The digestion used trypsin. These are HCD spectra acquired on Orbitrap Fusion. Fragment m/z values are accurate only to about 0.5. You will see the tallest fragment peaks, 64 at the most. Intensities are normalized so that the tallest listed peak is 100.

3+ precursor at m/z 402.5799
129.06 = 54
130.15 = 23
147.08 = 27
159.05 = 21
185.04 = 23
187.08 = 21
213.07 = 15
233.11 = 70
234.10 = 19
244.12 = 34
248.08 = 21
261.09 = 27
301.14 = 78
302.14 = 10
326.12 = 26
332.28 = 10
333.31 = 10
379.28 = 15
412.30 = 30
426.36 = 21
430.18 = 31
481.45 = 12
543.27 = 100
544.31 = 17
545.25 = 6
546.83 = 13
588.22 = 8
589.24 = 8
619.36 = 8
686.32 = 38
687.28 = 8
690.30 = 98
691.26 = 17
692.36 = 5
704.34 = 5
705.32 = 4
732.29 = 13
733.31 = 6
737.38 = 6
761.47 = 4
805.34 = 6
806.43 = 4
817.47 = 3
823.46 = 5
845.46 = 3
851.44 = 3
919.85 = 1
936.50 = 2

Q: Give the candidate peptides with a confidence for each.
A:
* LGVLHPDIITK | 0.99

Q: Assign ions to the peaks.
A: 129.06 (y1-H2O+); 147.08 (y1+); 248.08 (y2+); 261.09 (b5++); 412.30 (y7++); 546.83 (y10++); 589.24 (y5+); 686.32 (y6+); 687.28 (y6+ isotope); 732.29 (b7+); 733.31 (b7+ isotope); 805.34 (y7-H2O+); 823.46 (y7+); 845.46 (b8+); 936.50 (y8+)

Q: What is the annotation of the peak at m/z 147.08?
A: What appears at m/z 147.08 is y1+, namely the last residue (K), charge 1+.